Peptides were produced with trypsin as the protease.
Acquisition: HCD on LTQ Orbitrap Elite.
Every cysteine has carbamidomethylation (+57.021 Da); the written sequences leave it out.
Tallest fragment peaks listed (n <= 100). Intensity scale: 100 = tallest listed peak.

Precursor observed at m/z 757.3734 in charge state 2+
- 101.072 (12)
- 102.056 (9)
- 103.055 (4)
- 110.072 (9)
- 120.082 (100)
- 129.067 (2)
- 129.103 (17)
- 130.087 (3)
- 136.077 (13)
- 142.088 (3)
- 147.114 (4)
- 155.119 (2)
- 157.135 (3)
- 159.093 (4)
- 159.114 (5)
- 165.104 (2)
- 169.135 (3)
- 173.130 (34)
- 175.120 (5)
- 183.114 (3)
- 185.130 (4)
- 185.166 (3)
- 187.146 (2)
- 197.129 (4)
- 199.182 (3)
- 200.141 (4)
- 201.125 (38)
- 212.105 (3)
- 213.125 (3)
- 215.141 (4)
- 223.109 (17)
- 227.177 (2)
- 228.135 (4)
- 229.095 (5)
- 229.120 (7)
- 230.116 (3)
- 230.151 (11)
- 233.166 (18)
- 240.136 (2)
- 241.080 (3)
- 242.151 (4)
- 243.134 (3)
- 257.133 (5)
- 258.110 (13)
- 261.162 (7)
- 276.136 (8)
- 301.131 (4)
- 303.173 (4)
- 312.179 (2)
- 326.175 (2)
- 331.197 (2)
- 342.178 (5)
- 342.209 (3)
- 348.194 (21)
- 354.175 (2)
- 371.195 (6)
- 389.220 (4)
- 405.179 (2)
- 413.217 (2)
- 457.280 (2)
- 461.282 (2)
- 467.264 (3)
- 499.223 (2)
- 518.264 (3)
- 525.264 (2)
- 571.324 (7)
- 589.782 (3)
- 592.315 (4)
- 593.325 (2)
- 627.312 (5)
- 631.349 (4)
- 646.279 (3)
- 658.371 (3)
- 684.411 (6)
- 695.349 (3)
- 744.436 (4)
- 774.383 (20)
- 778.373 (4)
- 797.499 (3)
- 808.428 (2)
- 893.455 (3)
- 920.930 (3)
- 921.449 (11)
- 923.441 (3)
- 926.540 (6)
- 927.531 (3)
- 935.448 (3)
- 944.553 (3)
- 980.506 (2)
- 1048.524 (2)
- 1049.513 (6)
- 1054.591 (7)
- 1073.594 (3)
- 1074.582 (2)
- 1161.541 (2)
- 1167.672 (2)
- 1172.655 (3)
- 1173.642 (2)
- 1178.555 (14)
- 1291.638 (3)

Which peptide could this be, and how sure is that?
#1 KPNSEAFFQEIFG (confidence 99%)

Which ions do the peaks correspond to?
imm Q (101.072), imm E (102.056), imm F (120.082), y(2) (223.109), internal QEI (371.195), internal FQE (405.179), internal FQEI (518.264), b(9)++ (525.264), b(10)++ (589.782), b(6) (627.312), b(7) (774.383), a(8) (893.455), b(8) (921.449), b(9) (1049.513), b(10) (1178.555), b(11) (1291.638)

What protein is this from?
Metalloendopeptidase (PRD1, Q5A2A7), residues 690 to 702.

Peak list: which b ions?
b6, b7, b8, b9, b10 and b11.